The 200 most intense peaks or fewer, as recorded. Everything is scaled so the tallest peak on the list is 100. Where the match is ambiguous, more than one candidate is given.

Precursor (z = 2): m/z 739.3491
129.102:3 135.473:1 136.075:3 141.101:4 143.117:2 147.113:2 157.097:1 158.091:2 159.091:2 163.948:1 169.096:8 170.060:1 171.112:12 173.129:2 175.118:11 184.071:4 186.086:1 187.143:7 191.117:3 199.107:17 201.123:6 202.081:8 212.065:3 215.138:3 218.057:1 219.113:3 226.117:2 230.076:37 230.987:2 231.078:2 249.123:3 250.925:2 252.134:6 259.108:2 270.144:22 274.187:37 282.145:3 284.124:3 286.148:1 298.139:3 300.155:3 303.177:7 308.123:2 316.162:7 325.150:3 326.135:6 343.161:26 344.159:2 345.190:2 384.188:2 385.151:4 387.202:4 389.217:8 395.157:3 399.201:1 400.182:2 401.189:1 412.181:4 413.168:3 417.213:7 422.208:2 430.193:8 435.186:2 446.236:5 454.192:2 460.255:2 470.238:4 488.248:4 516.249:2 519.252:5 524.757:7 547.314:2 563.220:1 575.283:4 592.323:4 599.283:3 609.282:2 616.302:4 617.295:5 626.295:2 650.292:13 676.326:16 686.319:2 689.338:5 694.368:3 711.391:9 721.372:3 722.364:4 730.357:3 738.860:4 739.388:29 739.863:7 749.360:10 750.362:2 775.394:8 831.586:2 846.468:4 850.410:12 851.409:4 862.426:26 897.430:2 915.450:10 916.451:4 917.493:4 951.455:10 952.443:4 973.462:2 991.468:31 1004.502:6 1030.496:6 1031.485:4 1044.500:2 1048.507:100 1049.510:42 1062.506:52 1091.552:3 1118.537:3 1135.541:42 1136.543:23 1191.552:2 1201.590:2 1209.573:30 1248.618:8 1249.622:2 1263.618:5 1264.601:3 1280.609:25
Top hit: NDLSPTTVMSEGAR
Certainty: 99%
Molecular formula: C59H100N18O24S | Cleavages seen: 10 of 13 | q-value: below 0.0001 | Protein match: Flavin reductase (NADPH) (BLVRB, P30043)
Marked peaks: y(1) = 175.118, y(3) = 303.177, y(5) = 519.252, y(6) = 650.292, y(7) = 749.360, y(8) = 850.410, y(9) = 951.455, y(10) = 1048.507, y(10)^2 = 524.757, y(11) = 1135.541, y(12) = 1248.618, b(2) = 230.076, b(3) = 343.161, b(4) = 430.193, y(1)-17 = 158.091, y(3)-17 = 286.148, y(10)-18 = 1030.496, y(10)-17 = 1031.485, y(10)-17^2 = 516.249, y(12)-17^2 = 616.302, b(2)-18 = 212.065, b(3)-18 = 325.150, b(3)-17 = 326.135, b(4)-18 = 412.181, b(4)-17 = 413.168, a(2) = 202.081, int LS-28 = 173.129, int LS = 201.123, int PTT-18 = 282.145, int PTT = 300.155, b(2) isotope = 231.078, y(7) isotope = 750.362, y(8) isotope = 851.409, y(10) isotope = 1049.510, y(11) isotope = 1136.543, y(12) isotope = 1249.622
Probably co-isolated: TPAFAESVTEGDVR (2+), giving b(2) = 199.107, b(3) = 270.144, y(2) = 274.187, y(3) = 389.217, b(4) = 417.213, y(4) = 446.236, b(5) = 488.248, b(6) = 617.295, y(6) = 676.326, y(7) = 775.394, y(8) = 862.426, y(9) = 991.468, y(10) = 1062.506, y(11) = 1209.573, y(12) = 1280.609

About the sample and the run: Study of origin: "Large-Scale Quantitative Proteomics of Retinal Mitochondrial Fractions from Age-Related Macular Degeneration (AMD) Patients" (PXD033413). The biological material was derived from Homo sapiens. Recorded for this sample: material: retinal pigment epithelium, organelle-enriched fraction; clinical group: early AMD (Minnesota Grading System stage 2). Cleaved with trypsin. Instrument: Orbitrap Fusion Lumos.